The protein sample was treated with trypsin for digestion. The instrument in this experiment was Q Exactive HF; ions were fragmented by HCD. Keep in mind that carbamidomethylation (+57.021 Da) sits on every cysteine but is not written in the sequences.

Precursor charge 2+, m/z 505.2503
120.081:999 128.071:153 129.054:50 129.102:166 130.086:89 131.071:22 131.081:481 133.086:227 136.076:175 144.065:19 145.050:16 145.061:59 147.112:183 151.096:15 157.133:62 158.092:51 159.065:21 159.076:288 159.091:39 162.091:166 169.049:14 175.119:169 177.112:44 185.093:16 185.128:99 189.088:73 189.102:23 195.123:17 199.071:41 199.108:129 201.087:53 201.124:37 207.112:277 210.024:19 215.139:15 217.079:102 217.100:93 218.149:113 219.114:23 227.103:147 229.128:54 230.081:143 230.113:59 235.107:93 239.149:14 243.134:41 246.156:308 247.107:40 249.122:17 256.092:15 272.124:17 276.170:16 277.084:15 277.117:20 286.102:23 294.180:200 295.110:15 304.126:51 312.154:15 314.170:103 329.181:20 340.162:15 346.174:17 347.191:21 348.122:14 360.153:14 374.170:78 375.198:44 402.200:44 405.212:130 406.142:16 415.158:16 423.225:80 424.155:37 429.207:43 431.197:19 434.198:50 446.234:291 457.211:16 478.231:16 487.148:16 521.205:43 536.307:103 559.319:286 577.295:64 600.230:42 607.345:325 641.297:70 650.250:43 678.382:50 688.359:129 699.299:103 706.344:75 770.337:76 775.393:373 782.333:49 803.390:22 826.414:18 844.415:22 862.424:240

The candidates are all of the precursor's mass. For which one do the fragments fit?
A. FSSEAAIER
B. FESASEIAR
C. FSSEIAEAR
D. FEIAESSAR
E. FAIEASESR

C, sequence FSSEIAEAR. Matched b and y ion counts: 7 for A, 4 for B, 9 for C, 4 for D and 4 for E.

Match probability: 99%
Annotation:
y1	175.119
y2	246.156
y3	375.198
y4	446.234
y5	559.319
y6	688.359
y7	775.393
y8	862.424
b2	235.107
y1-17	158.092
y2-17	229.128
y4-17	429.207
y8-18	844.415
b2-18	217.100
b3-18	304.126
a2	207.112
internal-AEA	272.124
internal-EIA	314.170
imm(F)	120.081